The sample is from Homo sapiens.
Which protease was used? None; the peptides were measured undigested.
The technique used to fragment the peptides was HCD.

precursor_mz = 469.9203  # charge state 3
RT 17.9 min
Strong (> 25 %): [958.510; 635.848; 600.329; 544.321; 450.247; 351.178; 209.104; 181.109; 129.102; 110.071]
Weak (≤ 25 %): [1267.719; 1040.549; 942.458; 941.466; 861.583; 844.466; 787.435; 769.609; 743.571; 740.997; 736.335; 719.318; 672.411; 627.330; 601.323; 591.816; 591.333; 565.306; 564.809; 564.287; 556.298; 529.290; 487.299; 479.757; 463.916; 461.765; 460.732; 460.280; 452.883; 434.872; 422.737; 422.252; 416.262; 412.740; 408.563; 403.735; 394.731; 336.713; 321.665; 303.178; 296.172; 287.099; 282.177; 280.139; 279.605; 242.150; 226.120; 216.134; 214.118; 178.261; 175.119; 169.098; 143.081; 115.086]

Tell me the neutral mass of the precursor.
The expression (m/z − 1.00728) × 3 evaluates to 1406.739 Da.

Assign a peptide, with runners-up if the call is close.
HAAAVNGDKGALQR (confidence 99%)

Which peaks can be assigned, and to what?
m/z 544.321: y5
m/z 110.071: immonium H
m/z 209.104: b2
m/z 351.178: b4
m/z 600.329: y12²⁺
m/z 635.848: y13²⁺
m/z 181.109: a2
m/z 450.247: b5
m/z 958.510: y9
m/z 672.411: y6
m/z 214.118: int VN
m/z 844.466: y8
m/z 175.119: y1
m/z 487.299: y4
m/z 479.757: y9²⁺
m/z 529.290: y10²⁺
m/z 422.737: y8²⁺
m/z 736.335: b8
m/z 336.713: y6²⁺
m/z 416.262: y3
m/z 463.916: prec-H2O³⁺
m/z 565.306: y11²⁺+i
m/z 422.252: a5
m/z 627.330: y13-NH3²⁺
m/z 564.809: y11²⁺
m/z 787.435: y7
m/z 143.081: int AA
m/z 280.139: b3
m/z 591.816: y12-NH3²⁺
m/z 115.086: int AA-CO
m/z 303.178: y2
m/z 242.150: int LQ
m/z 564.287: b6
m/z 1040.549: y10-NH3
m/z 556.298: y11-NH3²⁺
m/z 719.318: b8-NH3
m/z 287.099: int NGD

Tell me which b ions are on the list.
b2, b3, b4, b5, b6 and b8.

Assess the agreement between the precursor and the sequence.
The theoretical m/z is 469.9199, which gives an error of +0.9 ppm.

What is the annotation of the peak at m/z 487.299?
At m/z 487.299: y4, corresponding to the last 4 residues (ALQR), charge 1+.